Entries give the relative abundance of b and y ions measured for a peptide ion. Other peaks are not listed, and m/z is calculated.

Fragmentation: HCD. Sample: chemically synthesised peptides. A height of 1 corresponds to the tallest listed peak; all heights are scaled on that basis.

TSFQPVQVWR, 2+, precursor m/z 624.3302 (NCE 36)
175.119 0.08 <y1>
189.087 0.07 <b2>
336.155 0.02 <b3>
361.198 0.06 <y2>
392.727 0.04 <y6++>
460.267 0.05 <y3>
588.325 0.08 <y4>
687.394 0.06 <y5>
784.446 1.00 <y6>
912.505 0.11 <y7>
1059.573 0.06 <y8>

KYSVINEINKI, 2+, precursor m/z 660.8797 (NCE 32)
132.102 0.11 <y1>
260.197 1.00 <y2>
292.166 0.58 <b2>
374.240 0.84 <y3>
379.198 0.21 <b3>
417.721 0.11 <b7++>
478.266 0.42 <b4>
487.324 0.26 <y4>
591.350 0.47 <b5>
616.366 0.21 <y5>
705.393 0.26 <b6>
730.409 0.53 <y6>
834.436 0.95 <b7>
843.493 0.47 <y7>
942.562 0.21 <y8>
947.520 0.63 <b8>
1029.594 1.00 <y9>
1061.563 0.42 <b9>
1192.657 0.53 <y10>

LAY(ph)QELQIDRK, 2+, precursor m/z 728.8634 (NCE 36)
147.113 0.12 <y1>
185.128 0.47 <b2>
303.214 0.84 <y2>
418.241 0.47 <y3>
428.158 0.74 <b3>
515.288 0.05 <y8++>
531.325 0.59 <y4>
556.217 0.26 <b4>
636.803 0.28 <y9++>
659.383 0.95 <y5>
672.321 0.32 <y10++>
685.259 0.25 <b5>
772.468 0.93 <y6>
798.343 0.07 <b6>
901.510 1.00 <y7>
926.402 0.02 <b7>
1029.569 0.60 <y8>
1272.598 0.34 <y9>
1310.614 0.02 <b10>
1343.635 0.11 <y10>

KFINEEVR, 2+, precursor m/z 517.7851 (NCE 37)
175.119 0.30 <y1>
274.187 0.16 <y2>
276.171 0.10 <b2>
389.255 0.06 <b3>
403.230 0.12 <y3>
532.273 0.12 <y4>
646.315 0.53 <y5>
759.400 1.00 <y6>
761.383 0.02 <b6>
906.468 0.89 <y7>

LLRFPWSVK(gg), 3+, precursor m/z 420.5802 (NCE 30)
227.175 0.06 <b2>
261.156 1.00 <y1>
265.676 0.10 <b4++>
314.202 0.30 <b5++>
360.224 0.20 <y2>
383.277 0.15 <b3>
407.242 0.11 <b6++>
447.256 0.12 <y3>
450.758 0.13 <b7++>
530.345 0.50 <b4>
627.398 0.06 <b5>
813.477 0.14 <b6>
900.509 0.17 <b7>
999.577 0.05 <b8>

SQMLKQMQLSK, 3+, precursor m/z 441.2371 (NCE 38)
147.113 0.75 <y1>
216.098 1.00 <b2>
234.145 0.97 <y2>
347.138 0.13 <b3>
347.229 0.41 <y3>
358.692 0.05 <b6++>
431.744 0.21 <y7++>
460.222 0.07 <b4>
475.287 0.21 <y4>
488.286 0.07 <y8++>
588.317 0.03 <b5>
606.328 0.41 <y5>
716.376 0.28 <b6>
734.387 0.41 <y6>
862.482 0.35 <y7>
975.566 0.07 <y8>

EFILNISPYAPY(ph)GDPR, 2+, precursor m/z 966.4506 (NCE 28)
175.119 0.03 <y1>
272.172 1.00 <y2>
277.118 0.21 <b2>
390.202 0.18 <b3>
503.286 0.05 <b4>
617.329 0.11 <b5>
730.413 0.09 <b6>
784.303 0.18 <y6>
817.445 0.02 <b7>
855.340 0.10 <y7>
1018.403 0.10 <y8>
1115.456 0.45 <y9>
1202.488 0.33 <y10>
1315.572 0.08 <y11>
1429.615 0.08 <y12>
1542.699 0.02 <y13>

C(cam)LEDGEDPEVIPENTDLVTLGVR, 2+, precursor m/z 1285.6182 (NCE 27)
175.119 0.03 <y1>
274.122 0.04 <b2>
331.209 0.08 <y3>
403.165 0.07 <b3>
444.293 0.03 <y4>
518.192 0.05 <b4>
545.341 0.12 <y5>
575.213 0.02 <b5>
644.409 0.03 <y6>
704.256 0.08 <b6>
757.493 0.03 <y7>
819.283 0.29 <b7>
872.520 0.02 <y8>
876.481 0.04 <y16++>
973.568 0.02 <y9>
1045.378 0.06 <b9>
1087.611 0.03 <y10>
1144.446 0.20 <b10>
1216.653 0.01 <y11>
1257.530 0.28 <b11>
1313.706 1.00 <y12>
1426.790 0.21 <y13>
1525.858 0.04 <y14>
1751.954 0.10 <y16>
1866.981 0.02 <y17>

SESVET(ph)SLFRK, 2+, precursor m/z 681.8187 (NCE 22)
147.113 0.13 <y1>
217.082 0.16 <b2>
303.214 0.07 <y2>
304.114 0.13 <b3>
450.282 0.13 <y3>
530.265 0.14 <y8++>
532.225 0.06 <b5>
573.781 1.00 <y9++>
650.398 0.27 <y5>
831.412 0.15 <y6>
960.455 0.26 <y7>
1146.555 0.14 <y9>
1216.525 0.19 <b10>

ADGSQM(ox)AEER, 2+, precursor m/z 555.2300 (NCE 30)
175.119 0.36 <y1>
187.071 0.51 <b2>
244.093 0.21 <b3>
304.162 0.51 <y2>
331.125 0.10 <b4>
390.171 0.25 <y6++>
433.204 0.34 <y3>
433.687 0.18 <y7++>
459.183 0.04 <b5>
462.198 0.17 <y8++>
504.241 0.86 <y4>
519.711 0.15 <y9++>
606.219 0.03 <b6>
651.277 1.00 <y5>
779.335 0.55 <y6>
866.367 0.22 <y7>
923.389 0.54 <y8>
1038.416 0.05 <y9>

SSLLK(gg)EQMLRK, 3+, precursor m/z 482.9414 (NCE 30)
147.113 0.12 <y1>
175.071 0.20 <b2>
288.155 0.06 <b3>
303.214 0.06 <y2>
338.202 0.03 <y5++>
402.723 0.04 <y6++>
416.298 0.08 <y3>
450.743 0.03 <b7++>
523.792 0.53 <y7++>
547.338 0.15 <y4>
580.334 1.00 <y8++>
636.876 0.75 <y9++>
675.397 0.16 <y5>
680.392 0.22 <y10++>
804.440 0.26 <y6>
1046.578 0.09 <y7>

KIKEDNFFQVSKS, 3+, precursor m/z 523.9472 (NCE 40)
106.050 0.32 <y1>
234.145 0.79 <y2>
242.186 0.26 <b2>
321.177 1.00 <y3>
370.281 0.11 <b3>
420.245 0.68 <y4>
438.235 0.11 <b7++>
499.324 0.11 <b4>
548.304 0.42 <y5>
614.351 0.21 <b5>
695.372 0.37 <y6>
728.394 0.32 <b6>
875.462 0.37 <b7>
1022.531 0.05 <b8>

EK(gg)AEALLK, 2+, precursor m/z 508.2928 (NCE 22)
147.113 0.33 <y1>
260.197 0.30 <y2>
372.188 0.27 <b2>
373.281 0.13 <y3>
443.225 0.05 <b3>
443.771 0.17 <y7++>
444.318 0.20 <y4>
572.267 0.03 <b4>
573.361 0.22 <y5>
643.305 0.01 <b5>
644.398 1.00 <y6>
756.389 0.10 <b6>
869.473 0.18 <b7>
886.536 0.02 <y7>